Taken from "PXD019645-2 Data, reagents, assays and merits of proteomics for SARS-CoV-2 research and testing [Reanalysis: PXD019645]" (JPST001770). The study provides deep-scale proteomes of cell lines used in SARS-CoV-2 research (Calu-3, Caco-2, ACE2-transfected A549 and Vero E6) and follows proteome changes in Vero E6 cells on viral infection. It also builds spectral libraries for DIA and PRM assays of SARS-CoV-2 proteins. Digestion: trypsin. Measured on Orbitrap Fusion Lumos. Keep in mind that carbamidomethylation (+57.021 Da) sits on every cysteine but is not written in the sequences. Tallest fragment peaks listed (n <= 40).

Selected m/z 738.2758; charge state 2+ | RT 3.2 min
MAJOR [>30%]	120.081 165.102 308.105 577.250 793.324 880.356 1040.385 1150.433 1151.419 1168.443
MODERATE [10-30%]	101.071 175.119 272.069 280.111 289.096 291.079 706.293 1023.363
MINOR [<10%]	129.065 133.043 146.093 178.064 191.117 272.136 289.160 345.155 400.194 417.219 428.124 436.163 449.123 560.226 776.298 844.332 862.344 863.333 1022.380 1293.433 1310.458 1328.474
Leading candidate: FCQCSSECQNR (99%)
Mods: only the fixed ones; Theoretical neutral mass: 1474.5388 Da; Error: -1.2 ppm; Intensity explained: 85%; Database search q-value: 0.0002; Measured neutral mass: 1474.537 Da; Residues the ladder does not order: none
Matched peaks: 175.12 y1, 289.16 y2, 417.22 y3, 577.25 y4, 706.29 y5, 793.32 y6, 880.36 y7, 1040.39 y8, 1168.44 y9, 1328.47 y10, 308.11 b2, 436.16 b3, 272.14 y2-NH3, 400.19 y3-NH3, 560.23 y4-NH3, 776.30 y6-NH3, 862.34 y7-H2O, 863.33 y7-NH3, 1022.38 y8-H2O, 1023.36 y8-NH3, 1150.43 y9-H2O, 1151.42 y9-NH3, 1310.46 y10-H2O, 280.11 a2, 289.10 internal-CQ, 449.12 internal-CQC, 101.07 imm(Q), 120.08 imm(F), 133.04 imm(C(cam))